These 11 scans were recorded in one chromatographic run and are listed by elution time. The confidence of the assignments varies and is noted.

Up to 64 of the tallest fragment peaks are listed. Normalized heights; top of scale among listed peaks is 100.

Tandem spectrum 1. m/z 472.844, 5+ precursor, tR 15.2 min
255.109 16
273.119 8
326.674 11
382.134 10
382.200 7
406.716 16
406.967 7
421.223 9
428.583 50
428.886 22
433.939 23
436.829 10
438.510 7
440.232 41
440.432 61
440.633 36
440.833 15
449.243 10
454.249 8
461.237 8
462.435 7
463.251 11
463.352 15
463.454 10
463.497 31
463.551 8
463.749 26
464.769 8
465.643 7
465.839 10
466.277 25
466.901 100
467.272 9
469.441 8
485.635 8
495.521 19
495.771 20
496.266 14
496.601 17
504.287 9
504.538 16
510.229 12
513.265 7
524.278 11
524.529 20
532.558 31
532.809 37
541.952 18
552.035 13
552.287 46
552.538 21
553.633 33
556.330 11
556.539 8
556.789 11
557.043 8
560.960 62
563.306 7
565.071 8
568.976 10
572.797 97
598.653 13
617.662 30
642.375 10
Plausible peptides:
1. HEDKGLGHAGAPRRAPPSTSRY | 60%
Fragment ions:
255.109 16 unknown
273.119 8 unknown
326.674 11 unknown
382.134 10 b3
382.200 7 unknown
406.716 16 unknown
406.967 7 unknown
421.223 9 unknown
428.583 50 unknown
428.886 22 unknown
433.939 23 unknown
436.829 10 unknown
438.510 7 unknown
440.232 41 unknown
440.432 61 unknown
440.633 36 unknown
440.833 15 unknown
449.243 10 unknown
454.249 8 unknown
461.237 8 unknown
462.435 7 unknown
463.251 11 unknown
463.352 15 unknown
463.454 10 unknown
463.497 31 unknown
463.551 8 unknown
463.749 26 unknown
464.769 8 unknown
465.643 7 unknown
465.839 10 unknown
466.277 25 unknown
466.901 100 unknown
467.272 9 unknown
469.441 8 prec-NH3^5
485.635 8 unknown
495.521 19 unknown
495.771 20 unknown
496.266 14 y14^3
496.601 17 y14^3 isotope
504.287 9 unknown
504.538 16 unknown
510.229 12 b4
513.265 7 unknown
524.278 11 unknown
524.529 20 unknown
532.558 31 unknown
532.809 37 unknown
541.952 18 y15^3
552.035 13 unknown
552.287 46 unknown
552.538 21 unknown
553.633 33 unknown
556.330 11 unknown
556.539 8 unknown
556.789 11 unknown
557.043 8 unknown
560.960 62 y16^3
563.306 7 unknown
565.071 8 unknown
568.976 10 unknown
572.797 97 unknown
598.653 13 y17^3
617.662 30 y18^3
642.375 10 unknown

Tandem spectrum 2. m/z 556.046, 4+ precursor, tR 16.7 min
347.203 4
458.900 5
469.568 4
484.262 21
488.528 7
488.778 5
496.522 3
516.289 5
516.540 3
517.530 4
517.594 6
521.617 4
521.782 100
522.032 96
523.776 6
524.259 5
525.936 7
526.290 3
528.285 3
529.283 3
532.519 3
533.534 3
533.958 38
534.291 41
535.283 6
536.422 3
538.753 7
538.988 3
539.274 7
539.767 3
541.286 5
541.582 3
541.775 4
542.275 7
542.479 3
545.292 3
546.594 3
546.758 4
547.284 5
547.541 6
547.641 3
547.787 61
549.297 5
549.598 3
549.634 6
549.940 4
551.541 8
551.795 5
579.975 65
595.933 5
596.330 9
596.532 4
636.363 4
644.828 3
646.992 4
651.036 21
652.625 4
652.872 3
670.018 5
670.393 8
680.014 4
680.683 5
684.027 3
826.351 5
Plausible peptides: none found

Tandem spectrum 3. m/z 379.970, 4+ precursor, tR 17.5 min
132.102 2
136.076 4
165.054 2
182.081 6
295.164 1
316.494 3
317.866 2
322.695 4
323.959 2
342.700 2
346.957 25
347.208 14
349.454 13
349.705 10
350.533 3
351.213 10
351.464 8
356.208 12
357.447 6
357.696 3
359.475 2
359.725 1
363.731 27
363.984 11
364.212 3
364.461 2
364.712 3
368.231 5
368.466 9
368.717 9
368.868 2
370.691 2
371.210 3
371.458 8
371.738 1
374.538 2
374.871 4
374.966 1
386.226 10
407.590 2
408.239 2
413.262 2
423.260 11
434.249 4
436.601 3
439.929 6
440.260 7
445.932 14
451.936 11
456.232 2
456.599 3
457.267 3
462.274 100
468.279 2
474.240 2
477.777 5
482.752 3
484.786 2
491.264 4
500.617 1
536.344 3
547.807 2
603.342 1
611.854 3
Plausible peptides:
1. DQRKKPNNIKLY | 90%
Calculated mass: 1515.8522 Da | From protein: Histidine kinase/HSP90-like ATPase domain-containing protein (CHLRE_09g386750v5, A8J1U1) | Protein positions: 326-337
Fragment ions:
132.102 2 unknown
136.076 4 imm(Y)
165.054 2 unknown
182.081 6 y1
295.164 1 y2
316.494 3 unknown
317.866 2 unknown
322.695 4 unknown
323.959 2 unknown
342.700 2 unknown
346.957 25 unknown
347.208 14 unknown
349.454 13 unknown
349.705 10 unknown
350.533 3 unknown
351.213 10 y11^4
351.464 8 y11^4 isotope
356.208 12 unknown
357.447 6 unknown
357.696 3 unknown
359.475 2 unknown
359.725 1 unknown
363.731 27 unknown
363.984 11 unknown
364.212 3 unknown
364.461 2 unknown
364.712 3 unknown
368.231 5 unknown
368.466 9 unknown
368.717 9 unknown
368.868 2 unknown
370.691 2 unknown
371.210 3 unknown
371.458 8 unknown
371.738 1 unknown
374.538 2 unknown
374.871 4 unknown
374.966 1 unknown
386.226 10 unknown
407.590 2 unknown
408.239 2 b10^3
413.262 2 unknown
423.260 11 y3
434.249 4 unknown
436.601 3 unknown
439.929 6 unknown
440.260 7 unknown
445.932 14 b11^3
451.936 11 unknown
456.232 2 unknown
456.599 3 unknown
457.267 3 unknown
462.274 100 unknown
468.279 2 unknown
474.240 2 unknown
477.777 5 unknown
482.752 3 b8-NH3^2
484.786 2 unknown
491.264 4 b8^2
500.617 1 unknown
536.344 3 y4
547.807 2 b9^2
603.342 1 b10-NH3^2
611.854 3 b10^2

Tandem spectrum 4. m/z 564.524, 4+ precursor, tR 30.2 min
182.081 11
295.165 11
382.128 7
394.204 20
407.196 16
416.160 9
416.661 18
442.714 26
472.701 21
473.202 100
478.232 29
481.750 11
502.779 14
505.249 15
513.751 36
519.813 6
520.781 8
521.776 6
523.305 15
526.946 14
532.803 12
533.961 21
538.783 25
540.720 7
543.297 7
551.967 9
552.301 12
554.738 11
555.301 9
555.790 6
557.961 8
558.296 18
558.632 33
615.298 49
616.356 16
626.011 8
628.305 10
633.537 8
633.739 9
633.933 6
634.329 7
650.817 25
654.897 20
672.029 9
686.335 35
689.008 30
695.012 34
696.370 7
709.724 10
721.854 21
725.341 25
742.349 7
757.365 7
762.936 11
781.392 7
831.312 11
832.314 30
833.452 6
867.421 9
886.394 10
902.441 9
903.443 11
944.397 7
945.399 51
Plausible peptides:
1. ERAAGEGAAAAAPDGPAHLGHDTL | 60%
Fragment ions:
182.081 11 unknown
295.165 11 unknown
382.128 7 unknown
394.204 20 unknown
407.196 16 b9^2
416.160 9 unknown
416.661 18 unknown
442.714 26 b10^2
472.701 21 unknown
473.202 100 unknown
478.232 29 b11^2
481.750 11 unknown
502.779 14 unknown
505.249 15 y16^3
513.751 36 b12^2
519.813 6 unknown
520.781 8 unknown
521.776 6 unknown
523.305 15 unknown
526.946 14 unknown
532.803 12 unknown
533.961 21 unknown
538.783 25 unknown
540.720 7 unknown
543.297 7 unknown
551.967 9 unknown
552.301 12 unknown
554.738 11 unknown
555.301 9 unknown
555.790 6 unknown
557.961 8 unknown
558.296 18 unknown
558.632 33 unknown
615.298 49 y12^2
616.356 16 unknown
626.011 8 unknown
628.305 10 unknown
633.537 8 unknown
633.739 9 unknown
633.933 6 unknown
634.329 7 unknown
650.817 25 y13^2
654.897 20 unknown
672.029 9 unknown
686.335 35 y14^2
689.008 30 unknown
695.012 34 unknown
696.370 7 unknown
709.724 10 unknown
721.854 21 y15^2
725.341 25 unknown
742.349 7 b8
757.365 7 y16^2
762.936 11 unknown
781.392 7 unknown
831.312 11 unknown
832.314 30 unknown
833.452 6 unknown
867.421 9 unknown
886.394 10 unknown
902.441 9 unknown
903.443 11 unknown
944.397 7 unknown
945.399 51 unknown

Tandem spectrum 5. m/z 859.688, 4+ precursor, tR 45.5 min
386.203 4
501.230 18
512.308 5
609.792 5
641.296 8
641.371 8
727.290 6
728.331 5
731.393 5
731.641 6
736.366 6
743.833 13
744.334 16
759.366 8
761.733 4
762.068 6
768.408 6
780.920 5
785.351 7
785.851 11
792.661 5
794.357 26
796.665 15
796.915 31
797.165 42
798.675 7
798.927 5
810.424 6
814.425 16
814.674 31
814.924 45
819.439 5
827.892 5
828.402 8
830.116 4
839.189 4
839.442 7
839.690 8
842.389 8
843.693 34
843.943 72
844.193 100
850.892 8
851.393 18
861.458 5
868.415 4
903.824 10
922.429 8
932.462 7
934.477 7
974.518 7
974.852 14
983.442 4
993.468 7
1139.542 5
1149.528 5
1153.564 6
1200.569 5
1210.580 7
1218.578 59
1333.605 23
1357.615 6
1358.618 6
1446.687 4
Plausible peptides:
1. KIQRDM(+15.99)AERGHSLESIKSSIAARKPDFDAY | 60%
Fragment ions:
386.203 4 unknown
501.230 18 unknown
512.308 5 unknown
609.792 5 unknown
641.296 8 unknown
641.371 8 b5
727.290 6 y6
728.331 5 unknown
731.393 5 unknown
731.641 6 unknown
736.366 6 unknown
743.833 13 unknown
744.334 16 unknown
759.366 8 unknown
761.733 4 b20^3
762.068 6 b20^3 isotope
768.408 6 unknown
780.920 5 unknown
785.351 7 unknown
785.851 11 unknown
792.661 5 unknown
794.357 26 unknown
796.665 15 unknown
796.915 31 unknown
797.165 42 unknown
798.675 7 unknown
798.927 5 unknown
810.424 6 unknown
814.425 16 unknown
814.674 31 unknown
814.924 45 unknown
819.439 5 unknown
827.892 5 unknown
828.402 8 unknown
830.116 4 unknown
839.189 4 unknown
839.442 7 unknown
839.690 8 unknown
842.389 8 unknown
843.693 34 prec-CH4SO^4
843.943 72 prec-CH4SO^4 isotope
844.193 100 prec-CH4SO^4 2nd isotope
850.892 8 unknown
851.393 18 unknown
861.458 5 unknown
868.415 4 unknown
903.824 10 b24^3
922.429 8 unknown
932.462 7 y25^3
934.477 7 b16^2
974.518 7 b26^3
974.852 14 b26^3 isotope
983.442 4 unknown
993.468 7 unknown
1139.542 5 unknown
1149.528 5 unknown
1153.564 6 y10
1200.569 5 unknown
1210.580 7 unknown
1218.578 59 unknown
1333.605 23 unknown
1357.615 6 unknown
1358.618 6 unknown
1446.687 4 y26-H2O^2

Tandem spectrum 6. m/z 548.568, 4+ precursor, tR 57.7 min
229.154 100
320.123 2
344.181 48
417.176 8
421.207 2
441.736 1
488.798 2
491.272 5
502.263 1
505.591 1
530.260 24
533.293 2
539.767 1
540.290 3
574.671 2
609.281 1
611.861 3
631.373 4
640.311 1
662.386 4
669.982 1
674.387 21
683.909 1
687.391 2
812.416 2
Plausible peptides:
1. AVEGIARQPEAEGKIRGALLL | 55%
Fragment ions:
229.154 100 unknown
320.123 2 unknown
344.181 48 unknown
417.176 8 unknown
421.207 2 unknown
441.736 1 unknown
488.798 2 unknown
491.272 5 unknown
502.263 1 unknown
505.591 1 unknown
530.260 24 unknown
533.293 2 unknown
539.767 1 unknown
540.290 3 unknown
574.671 2 y16^3
609.281 1 unknown
611.861 3 unknown
631.373 4 y18^3
640.311 1 unknown
662.386 4 unknown
669.982 1 unknown
674.387 21 y19^3
683.909 1 y13^2
687.391 2 b20^3
812.416 2 unknown

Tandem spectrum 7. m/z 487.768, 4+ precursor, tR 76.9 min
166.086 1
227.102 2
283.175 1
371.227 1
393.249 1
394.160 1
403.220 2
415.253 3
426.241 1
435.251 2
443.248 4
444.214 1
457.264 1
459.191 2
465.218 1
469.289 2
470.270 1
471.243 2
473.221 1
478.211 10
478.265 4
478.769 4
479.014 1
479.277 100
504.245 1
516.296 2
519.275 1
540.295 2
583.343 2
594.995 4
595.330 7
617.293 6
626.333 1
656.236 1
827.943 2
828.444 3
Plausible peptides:
1. RKSPIAPDVDFDTLVKF | 70%
Fragment ions:
166.086 1 y1
227.102 2 unknown
283.175 1 b5-NH3^2
371.227 1 unknown
393.249 1 y3
394.160 1 unknown
403.220 2 unknown
415.253 3 unknown
426.241 1 unknown
435.251 2 unknown
443.248 4 unknown
444.214 1 unknown
457.264 1 unknown
459.191 2 unknown
465.218 1 unknown
469.289 2 b4
470.270 1 unknown
471.243 2 unknown
473.221 1 unknown
478.211 10 unknown
478.265 4 unknown
478.769 4 unknown
479.014 1 unknown
479.277 100 unknown
504.245 1 unknown
516.296 2 unknown
519.275 1 b14^3
540.295 2 b10^2
583.343 2 unknown
594.995 4 b16^3
595.330 7 b16^3 isotope
617.293 6 unknown
626.333 1 unknown
656.236 1 unknown
827.943 2 b15^2
828.444 3 b15^2 isotope

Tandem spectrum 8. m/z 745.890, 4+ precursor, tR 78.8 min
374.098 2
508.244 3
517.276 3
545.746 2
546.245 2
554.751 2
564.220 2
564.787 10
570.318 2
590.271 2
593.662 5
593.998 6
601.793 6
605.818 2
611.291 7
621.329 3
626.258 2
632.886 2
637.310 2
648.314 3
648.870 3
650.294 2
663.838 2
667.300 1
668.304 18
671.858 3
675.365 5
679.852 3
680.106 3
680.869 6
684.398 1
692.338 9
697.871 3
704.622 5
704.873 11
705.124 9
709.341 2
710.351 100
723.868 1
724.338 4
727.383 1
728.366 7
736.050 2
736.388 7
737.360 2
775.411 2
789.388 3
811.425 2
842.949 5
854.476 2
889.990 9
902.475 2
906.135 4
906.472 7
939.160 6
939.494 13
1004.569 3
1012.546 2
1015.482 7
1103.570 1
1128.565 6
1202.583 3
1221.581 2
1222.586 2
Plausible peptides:
1. RDPSKVDARLVDEILAPSQDPGAREVF | 60%
Fragment ions:
374.098 2 unknown
508.244 3 unknown
517.276 3 unknown
545.746 2 unknown
546.245 2 unknown
554.751 2 unknown
564.220 2 unknown
564.787 10 unknown
570.318 2 unknown
590.271 2 unknown
593.662 5 b16^3
593.998 6 b16^3 isotope
601.793 6 y11^2
605.818 2 unknown
611.291 7 unknown
621.329 3 y5
626.258 2 unknown
632.886 2 unknown
637.310 2 y12^2
648.314 3 unknown
648.870 3 unknown
650.294 2 unknown
663.838 2 unknown
667.300 1 unknown
668.304 18 unknown
671.858 3 unknown
675.365 5 unknown
679.852 3 unknown
680.106 3 unknown
680.869 6 unknown
684.398 1 unknown
692.338 9 unknown
697.871 3 unknown
704.622 5 unknown
704.873 11 unknown
705.124 9 unknown
709.341 2 unknown
710.351 100 unknown
723.868 1 unknown
724.338 4 unknown
727.383 1 unknown
728.366 7 unknown
736.050 2 b20^3
736.388 7 unknown
737.360 2 unknown
775.411 2 y7
789.388 3 unknown
811.425 2 unknown
842.949 5 unknown
854.476 2 b15^2
889.990 9 b16^2
902.475 2 unknown
906.135 4 b25^3
906.472 7 b25^3 isotope
939.160 6 b26^3
939.494 13 b26^3 isotope
1004.569 3 unknown
1012.546 2 unknown
1015.482 7 unknown
1103.570 1 b20^2
1128.565 6 unknown
1202.583 3 y11
1221.581 2 unknown
1222.586 2 unknown

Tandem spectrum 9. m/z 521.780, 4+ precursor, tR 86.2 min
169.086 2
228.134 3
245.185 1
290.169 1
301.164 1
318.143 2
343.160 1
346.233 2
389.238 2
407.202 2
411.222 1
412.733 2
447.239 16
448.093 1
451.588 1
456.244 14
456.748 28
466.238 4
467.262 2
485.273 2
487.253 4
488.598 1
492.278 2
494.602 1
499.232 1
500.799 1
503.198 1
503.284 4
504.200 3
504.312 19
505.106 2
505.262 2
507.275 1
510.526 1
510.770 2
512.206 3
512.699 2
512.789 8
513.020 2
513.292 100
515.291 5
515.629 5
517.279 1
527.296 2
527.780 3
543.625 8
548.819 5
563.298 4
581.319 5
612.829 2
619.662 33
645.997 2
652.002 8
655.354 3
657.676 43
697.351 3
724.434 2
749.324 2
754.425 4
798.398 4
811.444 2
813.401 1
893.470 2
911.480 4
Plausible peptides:
1. INDIFEKVATEASKLSRY | 98%
Calculated mass: 2083.0950 Da
Fragment ions:
169.086 2 unknown
228.134 3 b2
245.185 1 unknown
290.169 1 unknown
301.164 1 unknown
318.143 2 unknown
343.160 1 b3
346.233 2 unknown
389.238 2 unknown
407.202 2 y3-H2O
411.222 1 unknown
412.733 2 y7^2
447.239 16 unknown
448.093 1 unknown
451.588 1 y12^3
456.244 14 b4
456.748 28 unknown
466.238 4 unknown
467.262 2 unknown
485.273 2 unknown
487.253 4 unknown
488.598 1 unknown
492.278 2 unknown
494.602 1 y13^3
499.232 1 unknown
500.799 1 unknown
503.198 1 unknown
503.284 4 unknown
504.200 3 unknown
504.312 19 unknown
505.106 2 unknown
505.262 2 unknown
507.275 1 unknown
510.526 1 unknown
510.770 2 unknown
512.206 3 unknown
512.699 2 unknown
512.789 8 unknown
513.020 2 unknown
513.292 100 unknown
515.291 5 unknown
515.629 5 unknown
517.279 1 prec-H2O^4
527.296 2 unknown
527.780 3 y9^2
543.625 8 y14^3
548.819 5 unknown
563.298 4 y10^2
581.319 5 y15^3
612.829 2 y11^2
619.662 33 y16^3
645.997 2 unknown
652.002 8 unknown
655.354 3 unknown
657.676 43 y17^3
697.351 3 unknown
724.434 2 unknown
749.324 2 unknown
754.425 4 unknown
798.398 4 unknown
811.444 2 unknown
813.401 1 unknown
893.470 2 unknown
911.480 4 unknown

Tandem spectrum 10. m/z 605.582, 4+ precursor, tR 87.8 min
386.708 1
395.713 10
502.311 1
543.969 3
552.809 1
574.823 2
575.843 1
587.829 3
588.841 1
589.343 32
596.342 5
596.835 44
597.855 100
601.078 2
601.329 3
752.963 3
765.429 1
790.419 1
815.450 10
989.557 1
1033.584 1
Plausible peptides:
1. TTDRSRPVILEFLTPGGGTVRF | 45%
Fragment ions:
386.708 1 y8-H2O^2
395.713 10 y8^2
502.311 1 unknown
543.969 3 b14^3
552.809 1 unknown
574.823 2 unknown
575.843 1 unknown
587.829 3 unknown
588.841 1 unknown
589.343 32 unknown
596.342 5 unknown
596.835 44 unknown
597.855 100 unknown
601.078 2 prec-H2O^4
601.329 3 prec-NH3^4
752.963 3 unknown
765.429 1 unknown
790.419 1 y8
815.450 10 b14^2
989.557 1 unknown
1033.584 1 unknown

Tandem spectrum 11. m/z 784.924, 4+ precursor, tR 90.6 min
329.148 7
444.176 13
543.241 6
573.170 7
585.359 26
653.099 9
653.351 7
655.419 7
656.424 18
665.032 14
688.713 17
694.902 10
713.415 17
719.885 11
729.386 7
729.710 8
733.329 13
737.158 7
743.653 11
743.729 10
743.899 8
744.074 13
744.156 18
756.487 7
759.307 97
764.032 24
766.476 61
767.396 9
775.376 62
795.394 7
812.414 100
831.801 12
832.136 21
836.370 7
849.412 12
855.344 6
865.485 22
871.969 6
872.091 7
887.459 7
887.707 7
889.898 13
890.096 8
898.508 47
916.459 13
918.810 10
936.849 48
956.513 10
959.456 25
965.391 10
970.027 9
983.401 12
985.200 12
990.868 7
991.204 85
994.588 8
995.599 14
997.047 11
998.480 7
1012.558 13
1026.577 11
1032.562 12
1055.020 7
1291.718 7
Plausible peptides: not identified

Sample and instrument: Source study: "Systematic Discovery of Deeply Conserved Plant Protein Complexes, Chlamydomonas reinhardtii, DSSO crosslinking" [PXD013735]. The origin of the sample is Chlamydomonas reinhardtii. Proteins were cut into peptides with chymotrypsin. MS instrument: Orbitrap Fusion Lumos | fragmentation: CID.